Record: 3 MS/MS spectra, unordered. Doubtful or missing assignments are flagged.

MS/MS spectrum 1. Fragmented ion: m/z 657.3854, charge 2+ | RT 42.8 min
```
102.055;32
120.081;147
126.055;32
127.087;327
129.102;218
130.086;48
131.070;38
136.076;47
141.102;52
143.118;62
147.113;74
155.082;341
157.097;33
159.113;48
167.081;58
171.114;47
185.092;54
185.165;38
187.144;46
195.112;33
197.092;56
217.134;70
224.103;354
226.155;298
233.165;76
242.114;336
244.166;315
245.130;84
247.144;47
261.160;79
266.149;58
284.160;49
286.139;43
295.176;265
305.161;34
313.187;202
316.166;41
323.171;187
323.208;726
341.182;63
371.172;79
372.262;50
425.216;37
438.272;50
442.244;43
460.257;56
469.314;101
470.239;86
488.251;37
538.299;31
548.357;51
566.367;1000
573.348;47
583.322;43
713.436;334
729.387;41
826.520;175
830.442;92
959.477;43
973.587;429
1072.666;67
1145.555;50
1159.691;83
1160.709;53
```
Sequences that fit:
- GPSVFLFPPKPK (more likely than not)
- GPSVFIFPPKPK (less likely)
The sequence fits with Ile and with Leu.
Observed mass: 1312.756 Da
Ions assigned (best match):
120.08: Imm-F
127.09: a2
129.10: y1-H2O
130.09: y1-NH3
147.11: y1
155.08: b2
157.10: int. PS-CO
167.08: int. PS-H2O
185.09: int. PS
195.11: int. PP
217.13: int. FP-CO
224.10: b3-H2O
226.16: y2-H2O
233.17: int. FL-CO
242.11: b3
244.17: y2
245.13: int. FP
247.14: int. VF
261.16: int. FL
266.15: int. PSV-H2O
284.16: int. PSV
313.19: a4
323.17: b4-H2O
323.21: int. PPK
341.18: b4
372.26: y3
460.26: a5
469.31: y4
470.24: b5-H2O
488.25: b5
566.37: y5
583.32: b6-H2O
713.44: y6
826.52: y7
973.59: y8
1072.67: y9
1159.69: y10

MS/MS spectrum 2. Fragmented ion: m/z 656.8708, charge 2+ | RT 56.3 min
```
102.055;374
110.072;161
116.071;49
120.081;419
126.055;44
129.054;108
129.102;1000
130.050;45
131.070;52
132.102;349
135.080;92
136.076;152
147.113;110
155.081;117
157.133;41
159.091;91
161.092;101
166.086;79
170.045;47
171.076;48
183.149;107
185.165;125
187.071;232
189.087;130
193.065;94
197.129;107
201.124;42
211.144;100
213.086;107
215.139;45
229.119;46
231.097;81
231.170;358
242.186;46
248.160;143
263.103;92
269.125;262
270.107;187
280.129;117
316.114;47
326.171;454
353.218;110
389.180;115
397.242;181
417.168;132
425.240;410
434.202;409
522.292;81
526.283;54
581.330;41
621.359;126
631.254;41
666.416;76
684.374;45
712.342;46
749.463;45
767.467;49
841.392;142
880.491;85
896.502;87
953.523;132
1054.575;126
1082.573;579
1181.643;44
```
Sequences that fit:
- KLPIDVTEGEVI (almost certain)
Explained intensity: 24%; Observed mass: 1311.727 Da
Ions assigned:
102.06: Imm-E
132.10: y1
231.17: y2
242.19: b2
666.42: b6
749.46: b7-H2O
767.47: b7
896.50: b8
953.52: b9
1054.58: a10
1082.57: b10
1181.64: b11

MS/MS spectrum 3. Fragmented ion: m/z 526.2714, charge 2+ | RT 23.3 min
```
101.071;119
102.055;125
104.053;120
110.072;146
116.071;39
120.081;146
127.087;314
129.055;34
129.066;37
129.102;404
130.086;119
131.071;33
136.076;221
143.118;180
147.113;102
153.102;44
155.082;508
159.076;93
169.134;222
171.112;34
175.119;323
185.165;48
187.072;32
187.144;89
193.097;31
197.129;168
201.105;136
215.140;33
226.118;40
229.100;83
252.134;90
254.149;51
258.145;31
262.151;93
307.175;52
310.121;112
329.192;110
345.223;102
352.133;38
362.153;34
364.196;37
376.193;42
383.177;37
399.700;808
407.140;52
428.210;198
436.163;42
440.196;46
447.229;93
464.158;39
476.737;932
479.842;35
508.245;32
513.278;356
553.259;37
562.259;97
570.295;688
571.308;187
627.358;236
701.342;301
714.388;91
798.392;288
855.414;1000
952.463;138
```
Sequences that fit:
- VPGPMGPSGPR (almost certain)
Explained intensity: 66%; Observed mass: 1050.528 Da
Ions assigned:
104.05: Imm-M
127.09: int. PG-CO
155.08: int. PG
169.13: a2
175.12: y1
197.13: b2
201.11: int. PM-CO
229.10: int. PM
252.13: int. PGP
254.15: b3
329.19: y3
383.18: int. PGPM
399.70: y8(2+)
428.21: y9(2+)
440.20: int. PGPMG
476.74: y10(2+)
513.28: y5
570.30: y6
701.34: y7
798.39: y8
855.41: y9
952.46: y10

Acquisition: The sample was obtained from Homo sapiens. Proteolysis was carried out with trypsin. Fragment spectra were generated by HCD and measured on Q Exactive.